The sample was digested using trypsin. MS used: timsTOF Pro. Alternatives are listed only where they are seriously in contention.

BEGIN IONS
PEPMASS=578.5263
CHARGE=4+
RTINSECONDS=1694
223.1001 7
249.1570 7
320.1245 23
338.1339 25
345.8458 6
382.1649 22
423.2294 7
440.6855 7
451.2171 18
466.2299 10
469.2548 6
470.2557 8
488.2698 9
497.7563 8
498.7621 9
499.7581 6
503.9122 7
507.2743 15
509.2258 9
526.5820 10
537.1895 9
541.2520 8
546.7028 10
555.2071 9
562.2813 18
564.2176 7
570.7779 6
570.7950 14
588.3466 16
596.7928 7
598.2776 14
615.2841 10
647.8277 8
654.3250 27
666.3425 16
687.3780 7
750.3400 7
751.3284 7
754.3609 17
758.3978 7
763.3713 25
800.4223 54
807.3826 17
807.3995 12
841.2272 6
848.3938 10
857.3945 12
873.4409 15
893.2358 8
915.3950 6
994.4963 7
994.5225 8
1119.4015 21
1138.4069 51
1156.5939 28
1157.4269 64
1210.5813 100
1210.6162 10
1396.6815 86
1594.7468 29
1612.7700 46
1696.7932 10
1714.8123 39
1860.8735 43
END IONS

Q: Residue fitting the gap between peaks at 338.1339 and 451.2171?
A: Peak-to-peak difference 113.0832; matches leucine or isoleucine (L/I), residue mass 113.0841.

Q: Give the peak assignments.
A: y5 at 588.3466; y7 +PD at 800.4223; y8^2+ +H at 469.2548; y9 +G at 994.4963; y9^2+ at 497.7563; y10^2+ +E at 562.2813; y11 +S at 1210.5813; y13 +SV at 1396.6815; y13^3+ at 466.2299; y14^2+ +E at 763.3713; y15 +S at 1612.7700; y16^2+ +T at 857.3945; y17 +F at 1860.8735; b3 +SSY at 338.1339; b4 +I at 451.2171; b5 +F at 598.2776; b8 +TSE at 915.3950; y11-H2O^2+ at 596.7928; y14-H2O^2+ at 754.3609; y15-H2O at 1594.7468; y16-NH3 at 1696.7932; y16-H2O^2+ at 848.3938; b3-H2O at 320.1245

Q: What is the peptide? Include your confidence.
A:
1. SSYIFTSESVSEGHPDKVADR [very strong]

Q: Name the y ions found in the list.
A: y5, y7, y8, y9, y10, y11, y13, y14, y15, y16 and y17.

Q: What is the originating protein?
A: Methionine adenosyltransferase (metK, A0A0H3C5U2), residues 4 to 24.

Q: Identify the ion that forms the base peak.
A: Ion: y11. m/z: 1210.5813. Corresponds to the last 11 residues (SEGHPDKVADR), charge 1+.

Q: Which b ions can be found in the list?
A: b3, b4, b5 and b8.